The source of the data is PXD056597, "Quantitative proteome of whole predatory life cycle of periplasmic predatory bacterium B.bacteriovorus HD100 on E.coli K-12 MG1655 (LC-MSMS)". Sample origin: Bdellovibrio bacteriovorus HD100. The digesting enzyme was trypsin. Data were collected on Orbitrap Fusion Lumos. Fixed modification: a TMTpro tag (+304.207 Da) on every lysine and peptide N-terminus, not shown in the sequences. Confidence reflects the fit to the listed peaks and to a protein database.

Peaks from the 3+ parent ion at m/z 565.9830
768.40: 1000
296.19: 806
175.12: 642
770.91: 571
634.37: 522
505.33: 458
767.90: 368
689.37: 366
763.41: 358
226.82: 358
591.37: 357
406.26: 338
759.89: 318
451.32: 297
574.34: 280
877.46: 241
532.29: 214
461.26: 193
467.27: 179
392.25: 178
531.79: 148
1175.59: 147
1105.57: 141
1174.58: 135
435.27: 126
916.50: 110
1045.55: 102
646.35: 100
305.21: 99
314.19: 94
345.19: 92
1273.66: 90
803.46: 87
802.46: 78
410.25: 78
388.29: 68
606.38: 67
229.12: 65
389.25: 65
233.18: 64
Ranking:
#1 TVEENLDLFRR | very strong, 99%
Formula: C68[13C]7H123N19[15N]2O23 | Calculated monoisotopic mass: 1694.9276 Da | Precursor error: -0.3 ppm | Share of listed intensity explained: 64% | Cleavages seen: 7 of 10 | Protein match: Glutamine--tRNA ligase (glnS, Q6MN89) | Species: Bdellovibrio bacteriovorus | Observed mass: 1694.927 Da | Stretches of unproven order: L6-D7, L8-R10
What each peak is:
mz,ion
175.12,y1
229.12,VE internal
296.19,y4++
305.21,whole tag
314.19,y2-NH3
345.19,y5-NH3++
406.26,b1
410.25,y6++
461.26,y3-NH3
467.27,y7++
505.33,b2
531.79,y8++
532.29,DLFR internal
574.34,y4-NH3
591.37,y4
606.38,a3
634.37,b3
689.37,y5-NH3
763.41,b4
802.46,y6-NH3
877.46,b5
916.50,y7-NH3
1045.55,y8-NH3
1105.57,b7
1174.58,y9-NH3
1175.59,y9-NH3 iso1
1273.66,y10-NH3